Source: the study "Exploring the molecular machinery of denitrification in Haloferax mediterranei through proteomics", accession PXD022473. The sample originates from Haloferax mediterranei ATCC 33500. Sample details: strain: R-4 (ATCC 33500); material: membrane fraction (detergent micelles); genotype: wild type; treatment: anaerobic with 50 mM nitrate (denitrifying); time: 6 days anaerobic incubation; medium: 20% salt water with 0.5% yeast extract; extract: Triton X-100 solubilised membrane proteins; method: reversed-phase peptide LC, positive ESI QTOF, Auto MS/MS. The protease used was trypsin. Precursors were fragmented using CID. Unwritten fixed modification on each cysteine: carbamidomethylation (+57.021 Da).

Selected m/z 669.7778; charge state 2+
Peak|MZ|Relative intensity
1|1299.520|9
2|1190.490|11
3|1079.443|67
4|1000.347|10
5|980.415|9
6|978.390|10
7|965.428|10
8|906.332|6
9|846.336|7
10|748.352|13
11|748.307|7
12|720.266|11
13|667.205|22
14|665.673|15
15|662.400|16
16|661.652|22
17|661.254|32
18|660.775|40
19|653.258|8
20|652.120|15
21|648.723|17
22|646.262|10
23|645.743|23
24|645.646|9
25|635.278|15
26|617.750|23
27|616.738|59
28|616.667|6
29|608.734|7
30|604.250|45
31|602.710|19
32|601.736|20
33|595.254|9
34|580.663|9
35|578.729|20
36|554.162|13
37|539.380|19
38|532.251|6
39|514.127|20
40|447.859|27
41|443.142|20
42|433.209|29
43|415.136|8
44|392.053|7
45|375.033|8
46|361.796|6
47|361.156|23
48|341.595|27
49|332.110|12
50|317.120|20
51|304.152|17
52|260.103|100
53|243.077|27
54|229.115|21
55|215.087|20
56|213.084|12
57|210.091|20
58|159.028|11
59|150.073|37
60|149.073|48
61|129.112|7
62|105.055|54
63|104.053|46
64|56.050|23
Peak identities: imm. M at 104.053, imm. R at 129.112, b2-NH3 at 243.077, b2 at 260.103, b3 at 361.156, y3 at 433.209, y10-H2O++ at 595.254, y10++ at 604.250, parent-H2O++ at 660.775, parent-NH3++ at 661.254, y6 at 748.352, y7-NH3 at 846.336, b8 at 906.332, y8 at 978.390, y9 at 1079.443, y10-NH3 at 1190.490
Best candidate: MQTDDESVEER
Posterior probability: 0.99
Mods: none | Chemical formula: C51H83N15O25S | Calculated mass: 1337.5405 Da | Mass error: +0.4 ppm | Share of listed intensity explained: 36% | Cleavages seen: 5 of 10 | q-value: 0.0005 | Protein: Phosphodiesterase (HFX_1589, I3R4Y5) | Location: 522-532 | Neutral mass: 1337.541 Da | Stretches of unproven order: E6-V8, E9-R11